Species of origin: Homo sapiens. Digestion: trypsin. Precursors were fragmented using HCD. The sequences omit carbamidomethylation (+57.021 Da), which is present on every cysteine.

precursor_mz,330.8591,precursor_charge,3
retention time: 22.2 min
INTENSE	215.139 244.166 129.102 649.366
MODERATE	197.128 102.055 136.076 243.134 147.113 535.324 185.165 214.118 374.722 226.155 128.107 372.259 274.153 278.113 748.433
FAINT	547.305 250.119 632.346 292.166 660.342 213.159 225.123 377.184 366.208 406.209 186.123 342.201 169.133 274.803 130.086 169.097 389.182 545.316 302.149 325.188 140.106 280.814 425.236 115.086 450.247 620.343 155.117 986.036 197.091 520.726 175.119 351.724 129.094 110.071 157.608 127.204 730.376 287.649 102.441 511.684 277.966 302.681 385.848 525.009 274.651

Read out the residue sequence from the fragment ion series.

The precursor sits at m/z 330.8591 with charge 3+, so the neutral mass is 989.555 Da.

y ions read from the C-terminal end; the starting point is water plus a proton (19.018):
y1 147.113: +128.095 = K
y2 244.166: +97.053 = P
y3 372.259: +128.093 = K
y4 535.324: +163.065 = Y
y5 649.366: +114.042 = N
y6 748.433: +99.067 = V
Going from the last y ion to the whole peptide (MH+): 242.13 = a mass that would fit E + L/I, or K + N

The b series goes from the N-terminus, and its starting value is a proton (1.007):
b2 243.134: +242.127 = a mass that would fit E + L/I, or K + N
b3 342.201: +99.067 = V

These steps get as far as <242.127>VNYKPK, leaving the gaps open.

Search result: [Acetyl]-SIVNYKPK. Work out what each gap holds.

242.127 Da is [Acetyl]-SI, whose residues add up to 242.127.
Calculated mass 989.555 Da; observed 989.555 Da.

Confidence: 99%
Labelled peaks: 147.113 (y1 +K) | 244.166 (y2 +P) | 372.259 (y3 +K) | 535.324 (y4 +Y) | 649.366 (y5 +N) | 325.188 (y5^2+) | 748.433 (y6 +V) | 374.722 (y6^2+) | 243.134 (b2 +[Acetyl]-SI) | 342.201 (b3 +V) | 129.102 (y1-H2O) | 130.086 (y1-NH3) | 226.155 (y2-H2O) | 632.346 (y5-NH3) | 366.208 (y6-NH3^2+) | 225.123 (b2-H2O) | 730.376 (b6-NH3) | 102.055 (a1) | 215.139 (a2) | 185.165 (int(IV-CO)) | 186.123 (int(VN-CO)) | 213.159 (int(IV)) | 214.118 (int(VN)) | 250.119 (int(NY-CO)) | 278.113 (int(NY)) | 292.166 (int(YK)) | 377.184 (int(VNY)) | 406.209 (int(NYK)) | 136.076 (Imm-Y)